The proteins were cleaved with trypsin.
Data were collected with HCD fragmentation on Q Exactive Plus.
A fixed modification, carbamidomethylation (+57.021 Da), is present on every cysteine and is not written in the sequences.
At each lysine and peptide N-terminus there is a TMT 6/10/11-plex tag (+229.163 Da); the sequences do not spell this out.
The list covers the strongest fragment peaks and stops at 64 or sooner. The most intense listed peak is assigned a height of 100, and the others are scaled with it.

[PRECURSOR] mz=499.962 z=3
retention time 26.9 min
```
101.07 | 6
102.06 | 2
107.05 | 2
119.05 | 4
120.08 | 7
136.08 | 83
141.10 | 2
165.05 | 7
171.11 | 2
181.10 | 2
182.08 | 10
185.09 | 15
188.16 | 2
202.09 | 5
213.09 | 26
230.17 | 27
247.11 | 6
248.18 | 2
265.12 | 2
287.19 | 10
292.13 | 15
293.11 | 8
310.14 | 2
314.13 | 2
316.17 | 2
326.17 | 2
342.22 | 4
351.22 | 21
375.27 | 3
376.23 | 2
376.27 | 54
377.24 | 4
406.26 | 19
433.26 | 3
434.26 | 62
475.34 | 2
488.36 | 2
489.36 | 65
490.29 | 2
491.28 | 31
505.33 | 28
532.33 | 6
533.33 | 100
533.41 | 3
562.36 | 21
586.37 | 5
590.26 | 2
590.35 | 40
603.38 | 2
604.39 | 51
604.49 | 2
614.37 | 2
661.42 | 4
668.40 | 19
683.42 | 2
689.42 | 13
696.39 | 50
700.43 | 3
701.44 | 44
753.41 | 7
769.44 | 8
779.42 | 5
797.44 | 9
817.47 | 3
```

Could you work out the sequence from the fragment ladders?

Taking the precursor at m/z 499.962 with its charge of 3+, we get a neutral mass of 1496.864 Da.

y ladder as read from the C-terminus, with water plus a proton (19.018) as the base:
y1 376.27: +357.25 = K(+229.16)
y2 489.36: +113.09 = L/I
y3 604.39: +115.03 = D
y4 701.44: +97.05 = P
Delta mass, final y ion to intact peptide (MH+): 796.43 = an open gap

b series, read from the N-terminus, starting from a proton (1.007):
b1 287.19: +286.18 = G with the terminal +229.16
b2 434.26: +147.07 = F
b3 533.33: +99.07 = V
b4 696.39: +163.06 = Y
b5 797.44: +101.05 = T

Assigned peptide GFVYTPDLK, theoretical mass 1496.864 Da. Note that the steps do not separate L from I.

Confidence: 99%
Peak annotations: y1 at 376.27, y2 at 489.36, y3 at 604.39, y4 at 701.44, y4^2 at 351.22, b1 at 287.19, b2 at 434.26, b3 at 533.33, b4 at 696.39, b5 at 797.44, y3-H2O at 586.37, y4-H2O at 683.42, y4-H2O^2 at 342.22, b5-H2O at 779.42, a2 at 406.26, a3 at 505.33, a4 at 668.40, a5 at 769.44, internal-PD-CO at 185.09, internal-PD at 213.09, internal-YT-H2O at 247.11, internal-YT at 265.12, internal-TPD at 314.13, internal-PDL at 326.17, imm. F at 120.08, imm. Y at 136.08, cleaved tag at 230.17